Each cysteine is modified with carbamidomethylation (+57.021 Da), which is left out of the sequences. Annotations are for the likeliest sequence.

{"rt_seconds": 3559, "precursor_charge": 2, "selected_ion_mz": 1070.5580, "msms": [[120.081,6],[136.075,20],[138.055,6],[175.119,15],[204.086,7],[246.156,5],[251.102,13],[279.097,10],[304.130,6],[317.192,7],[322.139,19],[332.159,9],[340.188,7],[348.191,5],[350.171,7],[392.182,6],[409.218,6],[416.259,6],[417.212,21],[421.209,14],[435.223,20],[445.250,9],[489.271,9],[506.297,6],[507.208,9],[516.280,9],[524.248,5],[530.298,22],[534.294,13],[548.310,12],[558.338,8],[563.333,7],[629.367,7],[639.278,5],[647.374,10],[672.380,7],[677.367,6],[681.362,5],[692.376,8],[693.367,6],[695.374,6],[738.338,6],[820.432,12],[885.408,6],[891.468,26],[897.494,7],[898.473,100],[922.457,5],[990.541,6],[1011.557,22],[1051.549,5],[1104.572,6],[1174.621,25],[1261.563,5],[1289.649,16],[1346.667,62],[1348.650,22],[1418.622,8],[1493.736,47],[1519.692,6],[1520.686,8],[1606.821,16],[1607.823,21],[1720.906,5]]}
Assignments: 898.47 -> y8 | 1346.67 -> y12 | 1493.74 -> y13 | 1174.62 -> y10 | 1011.56 -> y9 | 1607.82 -> y14+i | 435.22 -> internal SYAL | 136.08 -> immonium Y | 322.14 -> internal SYA | 1606.82 -> y14 | 1289.65 -> y11 | 175.12 -> y1 | 421.21 -> b4 | 251.10 -> internal SY | 534.29 -> b5 | 647.37 -> b6 | 279.10 -> internal DY | 516.28 -> b5-H2O | 445.25 -> y4 | 332.16 -> b3-H2O | 558.34 -> y5 | 350.17 -> b3 | 317.19 -> y3 | 629.37 -> b6-H2O | 672.38 -> y6 | 340.19 -> internal LPQ(+0.98) | 506.30 -> a5 | 304.13 -> internal SYA-H2O | 120.08 -> immonium F | 392.18 -> internal DYL | 348.19 -> internal YAL | 246.16 -> y2
Top candidate: VSYALLFGDYLPQ(+0.98)NIQAAR
Certainty: fairly high, 90%
Could also be: VSYALLFGDYLPQN(+0.98)IQAAR, very low, 10%
The doubt is over which residue is modified.
Mods: deamidation on Q13
Precursor error: +0.7 ppm
Intensity explained: 66%
Protein: Protein sel-1 homolog 1 (SEL1L, Q9UBV2)
Organism: Homo sapiens
Stretches of unproven order: V1-Y3, P12-Q13

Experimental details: Sampled organism(s): Homo sapiens. Peptides were generated by digestion with trypsin. Acquired with HCD fragmentation.